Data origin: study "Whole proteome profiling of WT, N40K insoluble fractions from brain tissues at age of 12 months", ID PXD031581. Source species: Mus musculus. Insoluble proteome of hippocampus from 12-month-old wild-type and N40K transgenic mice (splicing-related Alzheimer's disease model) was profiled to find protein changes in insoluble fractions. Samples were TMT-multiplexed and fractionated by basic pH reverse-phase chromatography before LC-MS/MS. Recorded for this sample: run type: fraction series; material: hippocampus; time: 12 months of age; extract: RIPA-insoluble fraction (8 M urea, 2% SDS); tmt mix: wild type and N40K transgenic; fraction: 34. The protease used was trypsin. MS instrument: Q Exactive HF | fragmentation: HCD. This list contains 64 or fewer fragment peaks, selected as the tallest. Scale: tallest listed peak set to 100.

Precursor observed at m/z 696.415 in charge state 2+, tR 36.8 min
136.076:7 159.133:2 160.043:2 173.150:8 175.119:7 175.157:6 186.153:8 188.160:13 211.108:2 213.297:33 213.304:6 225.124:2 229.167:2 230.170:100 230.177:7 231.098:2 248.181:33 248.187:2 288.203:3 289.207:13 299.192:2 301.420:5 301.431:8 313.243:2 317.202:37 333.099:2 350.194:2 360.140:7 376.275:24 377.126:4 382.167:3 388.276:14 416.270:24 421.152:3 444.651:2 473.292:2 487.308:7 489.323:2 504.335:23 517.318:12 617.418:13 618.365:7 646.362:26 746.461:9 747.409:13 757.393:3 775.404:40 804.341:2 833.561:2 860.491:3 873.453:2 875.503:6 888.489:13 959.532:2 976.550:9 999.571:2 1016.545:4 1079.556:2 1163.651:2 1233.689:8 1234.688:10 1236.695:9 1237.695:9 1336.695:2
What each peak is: 376.275: y1 +K[TMT6plex]; 504.335: y2 +Q; 617.418: y3 +I; 746.461: y4 +E; 875.503: y5 +E; 976.550: y6 +T; 317.202: b1 +[TMT6plex]-S; 416.270: b2 +V; 517.318: b3 +T; 646.362: b4 +E; 775.404: b5 +E; 888.489: b6 +I; 1016.545: b7 +Q; 487.308: y2-NH3; 959.532: y6-NH3; 757.393: b5-H2O; 289.207: a1; 388.276: a2; 489.323: a3; 618.365: a4; 747.409: a5; 860.491: a6; 231.098: internal TE; 360.140: internal TEE; 230.170: intact tag
Call: [TMT6plex]-SVTEEIQK[TMT6plex]
Probability correct: 99%
Modifications: a TMT 6/10/11-plex tag on the N-terminus and a TMT 6/10/11-plex tag on K8
Elemental formula: C55[13C]8H108N12[15N]2O20
Backbone bonds with an ion: 7 of 7
Taxon: Mus musculus
Observed mass: 1390.815 Da
Order not fixed by the main ion series: none